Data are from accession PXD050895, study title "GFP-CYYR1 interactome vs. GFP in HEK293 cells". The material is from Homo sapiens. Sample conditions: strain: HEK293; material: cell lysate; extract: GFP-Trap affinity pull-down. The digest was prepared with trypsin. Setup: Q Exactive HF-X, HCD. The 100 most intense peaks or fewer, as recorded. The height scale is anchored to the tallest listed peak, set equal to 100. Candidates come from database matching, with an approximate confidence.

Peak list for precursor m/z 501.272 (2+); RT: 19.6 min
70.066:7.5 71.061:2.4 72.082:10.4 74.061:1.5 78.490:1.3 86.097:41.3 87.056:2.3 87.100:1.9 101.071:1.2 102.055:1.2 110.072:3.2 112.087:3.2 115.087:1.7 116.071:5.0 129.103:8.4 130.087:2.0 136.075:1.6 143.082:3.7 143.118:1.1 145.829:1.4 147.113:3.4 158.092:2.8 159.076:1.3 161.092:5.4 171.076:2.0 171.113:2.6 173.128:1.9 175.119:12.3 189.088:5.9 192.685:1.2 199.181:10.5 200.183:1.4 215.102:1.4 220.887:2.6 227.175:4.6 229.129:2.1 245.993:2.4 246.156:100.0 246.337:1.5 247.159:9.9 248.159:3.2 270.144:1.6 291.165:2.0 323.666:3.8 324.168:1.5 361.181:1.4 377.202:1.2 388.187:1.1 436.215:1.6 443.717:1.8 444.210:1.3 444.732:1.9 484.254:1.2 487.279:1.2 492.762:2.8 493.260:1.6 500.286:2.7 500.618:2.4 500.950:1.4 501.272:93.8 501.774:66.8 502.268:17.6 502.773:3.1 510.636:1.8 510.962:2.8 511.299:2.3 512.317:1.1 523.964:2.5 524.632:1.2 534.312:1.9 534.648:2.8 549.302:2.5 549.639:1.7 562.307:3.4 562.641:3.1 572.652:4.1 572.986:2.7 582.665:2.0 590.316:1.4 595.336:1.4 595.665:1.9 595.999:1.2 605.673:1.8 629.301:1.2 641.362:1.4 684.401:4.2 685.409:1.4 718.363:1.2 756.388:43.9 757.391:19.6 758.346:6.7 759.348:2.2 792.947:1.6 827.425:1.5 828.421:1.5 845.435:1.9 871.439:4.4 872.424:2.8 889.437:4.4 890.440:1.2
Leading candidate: ILEREDAR [99%]
Bond coverage: 7 of 7; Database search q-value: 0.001; Source protein: Golgin subfamily A member 4 (GOLGA4, Q13439); Protein positions: 2212-2219; Order not fixed by the main ion series: none
Peak identities: y1 = 175.119; y2 = 246.156; y3 = 361.181; y5++ = 323.666; y6++ = 388.187; y7++ = 444.732; b2 = 227.175; b4 = 512.317; b5 = 641.362; b6 = 756.388; b7 = 827.425; y1-NH3 = 158.092; y2-NH3 = 229.129; y5-NH3 = 629.301; y6-NH3 = 758.346; y7-NH3++ = 436.215; a2 = 199.181; precursor-NH3++ = 492.762; precursor++ = 501.272; imm L/I = 86.097; imm E = 102.055; imm R-NH3 = 112.087; imm L/I isotope = 87.100; a2 isotope = 200.183; y2 isotope = 247.159; y5++ isotope = 324.168; precursor-NH3++ isotope = 493.260; precursor++ isotope = 501.774; b6 isotope = 757.391; y6-NH3 isotope = 759.348; b7 isotope = 828.421